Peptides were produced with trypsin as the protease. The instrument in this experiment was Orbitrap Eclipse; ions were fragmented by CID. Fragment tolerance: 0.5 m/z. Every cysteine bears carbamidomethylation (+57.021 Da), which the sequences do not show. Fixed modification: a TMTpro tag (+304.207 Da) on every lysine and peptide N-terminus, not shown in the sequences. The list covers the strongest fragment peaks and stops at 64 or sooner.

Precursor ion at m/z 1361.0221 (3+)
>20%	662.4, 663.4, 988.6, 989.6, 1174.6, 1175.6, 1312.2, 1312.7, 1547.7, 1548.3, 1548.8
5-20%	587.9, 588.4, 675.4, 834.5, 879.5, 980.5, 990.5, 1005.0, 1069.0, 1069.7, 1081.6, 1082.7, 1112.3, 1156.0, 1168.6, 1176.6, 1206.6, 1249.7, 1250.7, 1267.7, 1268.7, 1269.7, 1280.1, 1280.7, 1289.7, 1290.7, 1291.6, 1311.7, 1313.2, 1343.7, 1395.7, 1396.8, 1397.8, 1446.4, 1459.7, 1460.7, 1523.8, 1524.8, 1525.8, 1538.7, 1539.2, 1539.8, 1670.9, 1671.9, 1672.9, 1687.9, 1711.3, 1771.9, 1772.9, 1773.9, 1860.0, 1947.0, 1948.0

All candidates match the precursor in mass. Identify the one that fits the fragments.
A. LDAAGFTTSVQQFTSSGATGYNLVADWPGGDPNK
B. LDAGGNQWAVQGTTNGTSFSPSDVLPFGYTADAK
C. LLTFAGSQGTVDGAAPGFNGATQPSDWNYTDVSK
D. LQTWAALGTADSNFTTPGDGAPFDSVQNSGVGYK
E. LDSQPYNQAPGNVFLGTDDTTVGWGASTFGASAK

A
Matched b and y ions by option: 22 for A, 5 for B, 1 for C, 1 for D and 2 for E.

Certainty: very strong, 99%
Fragment annotation: 587.9 y8++, 662.4 y3, 663.4 y3 13C, 675.4 b4, 834.5 y5, 879.5 b6, 980.5 b7, 988.6 y7, 989.6 y7 13C, 1081.6 b8, 1082.7 b8 13C, 1112.3 y19++, 1168.6 b9, 1174.6 y8, 1249.7 b10-H2O, 1250.7 b10-H2O 13C, 1267.7 b10, 1280.1 y22++, 1289.7 y9, 1290.7 y9 13C, 1311.7 b23++, 1395.7 b11, 1396.8 b25++, 1459.7 y11, 1460.7 y11 13C, 1523.8 b12, 1524.8 b12 13C, 1547.7 b27++, 1670.9 b13, 1771.9 b14